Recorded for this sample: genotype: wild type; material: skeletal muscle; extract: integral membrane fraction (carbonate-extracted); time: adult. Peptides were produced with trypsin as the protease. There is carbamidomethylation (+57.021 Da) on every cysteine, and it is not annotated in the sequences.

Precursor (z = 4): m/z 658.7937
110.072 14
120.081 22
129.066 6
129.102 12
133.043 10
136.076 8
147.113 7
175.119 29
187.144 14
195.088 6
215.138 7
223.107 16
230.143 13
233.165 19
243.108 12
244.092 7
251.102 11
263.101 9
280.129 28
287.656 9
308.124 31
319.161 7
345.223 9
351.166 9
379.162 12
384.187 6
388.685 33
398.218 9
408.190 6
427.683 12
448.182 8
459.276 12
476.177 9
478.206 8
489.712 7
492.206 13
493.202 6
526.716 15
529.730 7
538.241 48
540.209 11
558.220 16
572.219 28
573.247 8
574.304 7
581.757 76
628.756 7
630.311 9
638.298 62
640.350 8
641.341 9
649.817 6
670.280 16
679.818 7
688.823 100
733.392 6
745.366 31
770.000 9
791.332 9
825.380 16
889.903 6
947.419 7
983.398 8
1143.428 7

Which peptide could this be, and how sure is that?
1) LFHGHM[Oxidation]DECLTISPSDSDDQRR, probability 99%

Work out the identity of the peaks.
688.823: y12²⁺, 581.757: y10²⁺, 638.298: y11²⁺, 538.241: y9²⁺, 388.685: y6²⁺, 745.366: y13²⁺, 175.119: y1, 572.219: b9²⁺, 120.081: imm F, 233.165: a2, 670.280: b11-H2O²⁺, 825.380: y14²⁺, 110.072: imm H, 187.144: internal LT-CO, 492.206: b8²⁺, 230.143: y3²⁺, 459.276: y3, 427.683: b7²⁺, 133.043: imm C(cam), 791.332: y20³⁺, 287.656: y4²⁺, 398.218: b3, 573.247: y10-NH3²⁺, 983.398: b8, 529.730: y9-NH3²⁺, 628.756: b10²⁺, 679.818: y12-H2O²⁺, 215.138: internal LT, 1143.428: b9, 574.304: y4, 244.092: internal DQ, 947.419: y16²⁺, 489.712: y8²⁺, 195.088: internal HG, 889.903: y15²⁺

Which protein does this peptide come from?
Ryanodine receptor 1 (Ryr1, E9PZQ0), residues 223 to 244.

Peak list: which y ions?
y1, y3, y4, y6, y8, y9, y10, y11, y12, y13, y14, y15, y16 and y20.

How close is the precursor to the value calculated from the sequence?
Calculation gives m/z 658.7933, hence an error of +0.6 ppm.

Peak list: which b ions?
b3, b7, b8, b9 and b10.